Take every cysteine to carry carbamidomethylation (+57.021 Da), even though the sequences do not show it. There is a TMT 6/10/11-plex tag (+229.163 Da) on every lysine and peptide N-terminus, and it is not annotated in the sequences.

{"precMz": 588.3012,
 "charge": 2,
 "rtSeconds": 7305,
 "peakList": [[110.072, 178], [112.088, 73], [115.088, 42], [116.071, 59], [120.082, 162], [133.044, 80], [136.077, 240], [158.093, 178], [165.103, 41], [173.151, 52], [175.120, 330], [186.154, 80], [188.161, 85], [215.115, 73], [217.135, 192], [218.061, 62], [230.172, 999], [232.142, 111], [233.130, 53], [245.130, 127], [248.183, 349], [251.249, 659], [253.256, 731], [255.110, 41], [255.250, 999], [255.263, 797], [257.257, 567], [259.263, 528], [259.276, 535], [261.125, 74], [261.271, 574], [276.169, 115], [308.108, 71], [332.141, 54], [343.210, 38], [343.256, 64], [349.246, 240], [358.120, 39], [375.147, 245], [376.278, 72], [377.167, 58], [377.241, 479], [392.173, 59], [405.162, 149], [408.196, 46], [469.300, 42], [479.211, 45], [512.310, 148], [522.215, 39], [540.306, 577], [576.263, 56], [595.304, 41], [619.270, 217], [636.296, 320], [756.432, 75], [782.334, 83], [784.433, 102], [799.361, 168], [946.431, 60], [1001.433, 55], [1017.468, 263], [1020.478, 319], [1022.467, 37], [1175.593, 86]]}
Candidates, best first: {"FYPFCGR": 0.98}
Elemental formula: C53[13C]4H79N12[15N]O12S
Monoisotopic mass: 1174.5796 Da
Precursor error: +7.0 ppm
Share of listed intensity explained: 39%
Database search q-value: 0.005
Species: Mytilus galloprovincialis
Neutral mass: 1174.588 Da
Cleavage: one end was not made by the enzyme
Order not fixed by the main ion series: P3-F4
Explained peaks: 112.088 (immonium R-NH3); 120.082 (immonium F); 133.044 (immonium C(cam)); 136.077 (immonium Y); 158.093 (y_1-NH3); 175.120 (y_1); 215.115 (y_2-NH3); 230.172 (cleaved tag); 232.142 (y_2); 349.246 (a_1); 375.147 (y_3-NH3); 377.241 (b_1); 392.173 (y_3); 405.162 (int(PFC)); 408.196 (int(YPF)); 512.310 (a_2); 522.215 (y_4-NH3); 540.306 (b_2); 619.270 (y_5-NH3); 636.296 (y_5); 756.432 (a_4); 782.334 (y_6-NH3); 784.433 (b_4); 799.361 (y_6); 1175.593 (parent)

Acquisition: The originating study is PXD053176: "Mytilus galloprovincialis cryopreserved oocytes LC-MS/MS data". The sample was sourced from Mytilus galloprovincialis. Sample details: material: oocytes; multiplexed conditions: seawater control, DMSO 1.5 M, ethylene glycol 1.5 M, each cryoprotectant with flash freezing or monitored slow freezing; fraction: 8. Enzyme used for proteolysis: trypsin. MS instrument: LTQ Orbitrap Elite.